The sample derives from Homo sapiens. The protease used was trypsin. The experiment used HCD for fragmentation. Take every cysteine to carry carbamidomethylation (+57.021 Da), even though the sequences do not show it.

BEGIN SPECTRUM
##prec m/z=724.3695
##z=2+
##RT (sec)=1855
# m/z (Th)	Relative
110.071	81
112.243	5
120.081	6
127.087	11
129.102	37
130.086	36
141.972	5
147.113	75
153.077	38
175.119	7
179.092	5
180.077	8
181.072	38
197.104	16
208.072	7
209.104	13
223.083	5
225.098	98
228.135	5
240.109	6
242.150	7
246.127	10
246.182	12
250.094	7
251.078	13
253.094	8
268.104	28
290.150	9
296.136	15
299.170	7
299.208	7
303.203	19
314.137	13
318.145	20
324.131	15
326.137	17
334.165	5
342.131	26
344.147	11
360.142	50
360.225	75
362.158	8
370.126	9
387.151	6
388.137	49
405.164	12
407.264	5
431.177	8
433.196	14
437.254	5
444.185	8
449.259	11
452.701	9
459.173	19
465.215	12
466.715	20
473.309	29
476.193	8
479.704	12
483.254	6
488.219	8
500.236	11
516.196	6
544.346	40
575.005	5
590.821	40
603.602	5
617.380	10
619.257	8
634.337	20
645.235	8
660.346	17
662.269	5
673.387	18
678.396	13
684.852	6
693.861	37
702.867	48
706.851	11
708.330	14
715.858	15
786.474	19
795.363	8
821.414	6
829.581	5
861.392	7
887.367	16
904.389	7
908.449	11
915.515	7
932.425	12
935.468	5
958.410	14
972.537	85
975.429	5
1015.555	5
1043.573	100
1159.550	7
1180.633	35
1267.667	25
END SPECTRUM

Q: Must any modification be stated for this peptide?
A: Yes, specifically carbamylation on the N-terminus.

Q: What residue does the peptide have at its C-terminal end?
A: K, that is, lysine.

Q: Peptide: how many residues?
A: Residues: 14.

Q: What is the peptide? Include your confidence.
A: {"[Carbamyl]-HSHAGELEALGGVK": "99%"}

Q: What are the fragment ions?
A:
110.071 → imm. H
129.102 → y(1)-H2O
130.086 → y(1)-NH3
147.113 → y(1)
153.077 → a(1)
181.072 → b(1)
197.104 → int(SH-CO)
209.104 → int(HA)
225.098 → int(SH)
228.135 → int(LGG)
240.109 → a(2)
242.150 → int(ALG)
246.182 → y(2)
250.094 → b(2)-H2O
268.104 → b(2)
296.136 → int(SHA)
299.170 → int(ALGG)
303.203 → y(3)
360.225 → y(4)
387.151 → b(3)-H2O
405.164 → b(3)
449.259 → y(9)-H2O(2+)
452.701 → b(8)(2+)
473.309 → y(5)
488.219 → b(9)(2+)
544.346 → y(6)
590.821 → y(12)(2+)
634.337 → y(13)(2+)
662.269 → b(6)
673.387 → y(7)
715.858 → parent-NH3(2+)
786.474 → y(8)
904.389 → b(8)
915.515 → y(9)
972.537 → y(10)
975.429 → b(9)
1043.573 → y(11)
1180.633 → y(12)
1267.667 → y(13)

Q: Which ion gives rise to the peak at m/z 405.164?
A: m/z 405.164, ion b(3), the first 3 residues (HSH), charge 1+.

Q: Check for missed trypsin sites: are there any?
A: There are none.